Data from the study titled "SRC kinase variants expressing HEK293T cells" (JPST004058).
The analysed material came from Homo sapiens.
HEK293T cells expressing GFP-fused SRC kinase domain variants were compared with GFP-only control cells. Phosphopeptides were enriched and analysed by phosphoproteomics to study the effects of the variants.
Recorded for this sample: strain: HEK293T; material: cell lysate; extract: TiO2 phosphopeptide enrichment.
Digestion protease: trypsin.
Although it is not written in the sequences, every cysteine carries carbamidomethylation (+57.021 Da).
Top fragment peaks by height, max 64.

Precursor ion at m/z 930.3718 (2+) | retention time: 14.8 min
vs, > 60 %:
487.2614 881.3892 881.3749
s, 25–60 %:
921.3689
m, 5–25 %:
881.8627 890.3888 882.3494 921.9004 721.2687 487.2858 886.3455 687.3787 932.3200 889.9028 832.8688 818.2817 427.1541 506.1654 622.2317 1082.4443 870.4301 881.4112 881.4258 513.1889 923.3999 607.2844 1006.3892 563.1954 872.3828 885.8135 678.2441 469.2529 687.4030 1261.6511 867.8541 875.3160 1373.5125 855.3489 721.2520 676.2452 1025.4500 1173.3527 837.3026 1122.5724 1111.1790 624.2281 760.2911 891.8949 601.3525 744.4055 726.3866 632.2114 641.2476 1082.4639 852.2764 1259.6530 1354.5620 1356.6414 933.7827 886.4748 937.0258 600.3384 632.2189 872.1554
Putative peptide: GGGSCSGSAGGGGS(ph)GSLPSQR
Match confidence: probable, 95%
PTMs: phosphorylation on S14
Chemical formula: C66H111N26O33PS
Source protein: Protein CASC3 (CASC3, O15234)
Taxon: Homo sapiens
Fragment ions:
487.26 → y4
881.39 → precursor-H3PO4^2+
921.37 → precursor-H2O^2+
687.38 → y6
506.17 → b6
870.43 → y9-H3PO4
563.20 → b7
469.25 → y4-H2O
721.25 → b9
1025.45 → y10
1173.35 → b15
744.41 → y7
726.39 → y7-H2O
632.21 → b8-H2O
1082.46 → y11
1354.56 → y15
600.34 → y5